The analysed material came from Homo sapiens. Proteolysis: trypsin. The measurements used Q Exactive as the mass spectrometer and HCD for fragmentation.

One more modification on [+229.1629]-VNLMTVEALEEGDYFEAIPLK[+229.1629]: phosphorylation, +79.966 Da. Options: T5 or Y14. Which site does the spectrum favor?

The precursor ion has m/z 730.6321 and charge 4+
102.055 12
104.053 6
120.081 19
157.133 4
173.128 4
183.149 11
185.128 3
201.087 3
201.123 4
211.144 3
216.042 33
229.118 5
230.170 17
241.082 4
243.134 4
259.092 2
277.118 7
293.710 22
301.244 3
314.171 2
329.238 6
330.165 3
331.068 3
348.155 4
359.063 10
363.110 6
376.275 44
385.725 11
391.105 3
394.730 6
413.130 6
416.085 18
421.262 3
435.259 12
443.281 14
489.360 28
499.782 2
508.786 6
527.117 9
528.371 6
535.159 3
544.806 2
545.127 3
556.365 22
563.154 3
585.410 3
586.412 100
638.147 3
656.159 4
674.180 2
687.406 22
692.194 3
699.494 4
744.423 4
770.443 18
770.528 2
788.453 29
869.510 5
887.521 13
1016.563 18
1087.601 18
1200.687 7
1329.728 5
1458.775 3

Modified at Y14: [+229.1629]-VNLMTVEALEEGDY[+79.9663]FEAIPLK[+229.1629]. Evidence: b5 at 788.453, b7 at 1016.563 and b8 at 1087.601. Fits Y14. Does not fit T5.

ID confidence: 0.99
Labelled peaks:
| m/z | ion |
|---|---|
| 376.275 | y1 |
| 489.360 | y2 |
| 586.412 | y3 |
| 293.710 | y3^2+ |
| 699.494 | y4 |
| 770.528 | y5 |
| 329.238 | b1 |
| 443.281 | b2 |
| 556.365 | b3 |
| 687.406 | b4 |
| 788.453 | b5 |
| 887.521 | b6 |
| 1016.563 | b7 |
| 1087.601 | b8 |
| 1200.687 | b9 |
| 1329.728 | b10 |
| 1458.775 | b11 |
| 770.443 | b5-18 |
| 869.510 | b6-18 |
| 301.244 | a1 |
| 528.371 | a3 |
| 157.133 | int. AL-28 |
| 173.128 | int. TV-28 |
| 183.149 | int. IP-28 |
| 185.128 | int. AL |
| 201.087 | int. EA |
| 201.123 | int. TV |
| 211.144 | int. IP |
| 229.118 | int. VE |
| 241.082 | int. EE-18 |
| 243.134 | int. LE |
| 259.092 | int. EE |
| 277.118 | int. FE |
| 314.171 | int. EAL |
| 330.165 | int. TVE |
| 331.068 | int. DY[+79.9663]-28 |
| 348.155 | int. FEA |
| 359.063 | int. DY[+79.9663] |
| 363.110 | int. Y[+79.9663]F-28 |
| 391.105 | int. Y[+79.9663]F |
| 416.085 | int. GDY[+79.9663] |
| 545.127 | int. EGDY[+79.9663] |
| 563.154 | int. GDY[+79.9663]F |
| 102.055 | E immonium |
| 104.053 | M immonium |
| 120.081 | F immonium |
| 216.042 | Y(ph) immonium |
| 230.170 | cleaved tag |